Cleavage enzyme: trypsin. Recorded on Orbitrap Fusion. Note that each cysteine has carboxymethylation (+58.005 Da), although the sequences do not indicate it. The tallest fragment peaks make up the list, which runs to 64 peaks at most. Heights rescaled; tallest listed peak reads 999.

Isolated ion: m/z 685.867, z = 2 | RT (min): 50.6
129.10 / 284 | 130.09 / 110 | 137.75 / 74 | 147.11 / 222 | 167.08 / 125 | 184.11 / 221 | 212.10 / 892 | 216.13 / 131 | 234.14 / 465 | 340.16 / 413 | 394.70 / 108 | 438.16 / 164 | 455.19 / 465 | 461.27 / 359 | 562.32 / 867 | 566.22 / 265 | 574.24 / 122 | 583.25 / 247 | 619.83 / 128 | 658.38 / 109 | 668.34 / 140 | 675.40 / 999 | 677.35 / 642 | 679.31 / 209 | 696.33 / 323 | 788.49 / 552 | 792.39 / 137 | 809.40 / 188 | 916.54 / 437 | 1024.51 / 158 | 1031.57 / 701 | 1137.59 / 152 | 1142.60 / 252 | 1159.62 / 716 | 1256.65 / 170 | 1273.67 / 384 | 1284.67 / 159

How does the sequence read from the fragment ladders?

For the precursor at m/z 685.867 in charge state 2+, the neutral mass is 1369.719 Da.

y-ion series, C-terminus onward, starting at 19.018 (water plus a proton):
y1 147.11: +128.09 = K
y2 234.14: +87.03 = S
y4 461.27: +227.13 = possibly A + R, or L/I + N, or Q + V (order not shown)
y5 562.32: +101.05 = T
y6 675.40: +113.08 = L/I
y7 788.49: +113.09 = L/I
y8 916.54: +128.05 = Q
y9 1031.57: +115.03 = D
y10 1159.62: +128.05 = Q
y11 1273.67: +114.05 = N
The whole peptide (MH+) lies 97.06 above the last y ion, matching P

We read the b series from the N-terminus, starting from a proton (1.007):
b2 212.10: +211.09 = possibly N + P (order not shown)
b3 340.16: +128.06 = Q
b4 455.19: +115.03 = D
b5 583.25: +128.06 = Q
b6 696.33: +113.08 = L/I
b7 809.40: +113.07 = L/I
b 1137.59: +328.19 = an unassigned stretch
The gap from the last b ion to the whole peptide (MH+, less water) is 215.13, which corresponds to possibly K + S (order not shown)

So far the sequence reads PNQDQLLT<gap 227.13>SK, with masses in place of the unread parts. Leu and Ile weigh the same, so both are written L.

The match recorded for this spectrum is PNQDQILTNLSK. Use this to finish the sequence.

227.13: NL, 227.127 by calculation
The whole peptide comes to 1369.720 Da, against 1369.719 measured.

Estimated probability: 0.99
Interpreted peaks: 675.40 (y6); 212.10 (b2); 562.32 (y5); 1159.62 (y10); 1031.57 (y9); 677.35 (precursor-17^2); 788.49 (y7); 455.19 (b4); 234.14 (y2); 916.54 (y8); 340.16 (b3); 1273.67 (y11); 461.27 (y4); 696.33 (b6); 129.10 (y1-18); 566.22 (b5-17); 1142.60 (y10-17); 583.25 (b5); 147.11 (y1); 184.11 (a2); 679.31 (b6-17); 809.40 (b7); 1256.65 (y11-17); 438.16 (b4-17); 1024.51 (b9); 1137.59 (b10); 668.34 (a6); 792.39 (b7-17); 216.13 (y2-18); 130.09 (y1-17); 658.38 (y6-17)